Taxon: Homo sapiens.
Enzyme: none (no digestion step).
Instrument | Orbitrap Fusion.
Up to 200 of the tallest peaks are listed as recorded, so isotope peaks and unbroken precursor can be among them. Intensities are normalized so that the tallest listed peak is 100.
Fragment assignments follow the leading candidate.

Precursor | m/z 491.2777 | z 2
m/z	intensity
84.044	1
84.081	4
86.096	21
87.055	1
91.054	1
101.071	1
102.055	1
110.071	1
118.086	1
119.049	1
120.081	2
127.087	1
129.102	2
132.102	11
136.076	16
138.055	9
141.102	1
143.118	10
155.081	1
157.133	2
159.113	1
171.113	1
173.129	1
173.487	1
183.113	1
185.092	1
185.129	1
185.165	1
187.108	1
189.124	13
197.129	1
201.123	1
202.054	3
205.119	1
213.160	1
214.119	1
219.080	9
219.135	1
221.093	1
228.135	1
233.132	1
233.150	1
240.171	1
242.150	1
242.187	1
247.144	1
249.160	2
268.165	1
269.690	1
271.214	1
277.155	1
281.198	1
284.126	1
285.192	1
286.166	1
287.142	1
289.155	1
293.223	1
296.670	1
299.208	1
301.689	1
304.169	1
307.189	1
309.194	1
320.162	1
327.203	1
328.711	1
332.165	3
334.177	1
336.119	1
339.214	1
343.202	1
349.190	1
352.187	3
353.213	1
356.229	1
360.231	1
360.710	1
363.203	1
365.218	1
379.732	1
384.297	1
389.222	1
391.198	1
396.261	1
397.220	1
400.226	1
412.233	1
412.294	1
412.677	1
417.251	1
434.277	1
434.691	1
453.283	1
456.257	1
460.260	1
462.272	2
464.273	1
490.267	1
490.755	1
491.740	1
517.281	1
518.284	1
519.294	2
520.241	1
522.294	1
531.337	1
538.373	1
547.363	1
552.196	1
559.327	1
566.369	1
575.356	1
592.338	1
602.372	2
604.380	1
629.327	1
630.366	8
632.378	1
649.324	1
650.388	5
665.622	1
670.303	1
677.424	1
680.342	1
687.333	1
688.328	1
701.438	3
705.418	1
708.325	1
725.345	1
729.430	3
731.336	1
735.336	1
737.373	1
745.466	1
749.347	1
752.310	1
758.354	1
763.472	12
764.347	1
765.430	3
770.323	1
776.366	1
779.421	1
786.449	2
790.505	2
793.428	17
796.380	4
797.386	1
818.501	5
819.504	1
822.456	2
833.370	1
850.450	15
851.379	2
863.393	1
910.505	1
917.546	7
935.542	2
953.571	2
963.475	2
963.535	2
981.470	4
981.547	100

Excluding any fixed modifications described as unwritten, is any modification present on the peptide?
No, nothing to report.

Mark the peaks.
y1 +I 132.102
y2 +G 189.124
y3 +Y 352.187
y5 +GL 522.294
y6 +K 650.388
b3 +TMV 332.165
b4 +K 460.260
b5 +G 517.281
b6 +L 630.366
b7 +Y 793.428
b7^2+ 397.220
b8 +G 850.450
y2-H2O 171.113
y3-H2O 334.177
a3 304.169
a6 602.372
a7 765.430
a8 822.456
p 981.547
int VKG 285.192
int KGL 299.208
int GLYG 391.198
int KGLY 462.272
immonium K-NH3 84.081
immonium L/I 86.096
immonium Y 136.076
b5 isotope 518.284

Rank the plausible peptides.
TMVKGLYGI [0.99]

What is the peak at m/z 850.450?
What appears at m/z 850.450 is b8, namely the first 8 residues (TMVKGLYG), charge 1+.

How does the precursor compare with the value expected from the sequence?
The theoretical m/z is 491.2755, which gives an error of +4.4 ppm.